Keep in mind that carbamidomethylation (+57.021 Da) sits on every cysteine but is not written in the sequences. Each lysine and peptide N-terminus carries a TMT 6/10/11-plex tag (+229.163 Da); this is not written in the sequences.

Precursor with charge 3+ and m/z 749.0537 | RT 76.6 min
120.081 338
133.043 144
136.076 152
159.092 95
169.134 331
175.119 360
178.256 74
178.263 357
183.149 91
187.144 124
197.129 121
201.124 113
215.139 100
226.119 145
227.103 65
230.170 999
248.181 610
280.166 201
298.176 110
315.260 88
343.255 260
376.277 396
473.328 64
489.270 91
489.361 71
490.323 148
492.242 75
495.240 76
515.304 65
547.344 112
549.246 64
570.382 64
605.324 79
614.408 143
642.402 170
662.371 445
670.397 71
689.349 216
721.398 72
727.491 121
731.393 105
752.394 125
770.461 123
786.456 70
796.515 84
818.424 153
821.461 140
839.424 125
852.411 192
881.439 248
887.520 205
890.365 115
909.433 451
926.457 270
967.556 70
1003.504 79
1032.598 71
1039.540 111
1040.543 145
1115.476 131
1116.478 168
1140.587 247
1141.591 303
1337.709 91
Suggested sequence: LFGDSCPVTLSSFLTSER
Confidence: firm, 99%
Other contenders: nothing close
PTMs: only the fixed ones; Precursor error: +4.2 ppm; Backbone bonds with an ion: 13 of 17; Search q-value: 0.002; Precursor neutral mass: 2244.139 Da
Marked peaks:
ion	m/z
F immonium	120.081
C(cam) immonium	133.043
y1	175.119
cleaved tag	230.170
PVT-18 internal	280.166
PVT internal	298.176
a1	315.260
b1	343.255
b2	490.323
y4	492.242
b3	547.344
y5	605.324
b4	662.371
b5-18	731.393
y6	752.394
y7	839.424
a6	881.439
b6	909.433
y8	926.457
y9	1039.540
y9 M+1	1040.543
y10	1140.587
y10 M+1	1141.591

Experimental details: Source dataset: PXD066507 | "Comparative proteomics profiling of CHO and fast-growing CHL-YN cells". This sample is of Cricetulus griseus origin. Sample details: tmt channels: CHO-K1-IgG cells, CHL-YN-IgG cells, lung tissue (triplicates); fraction: 24. Protein digestion was performed with trypsin. Fragmentation: HCD; instrument: Orbitrap Fusion Lumos.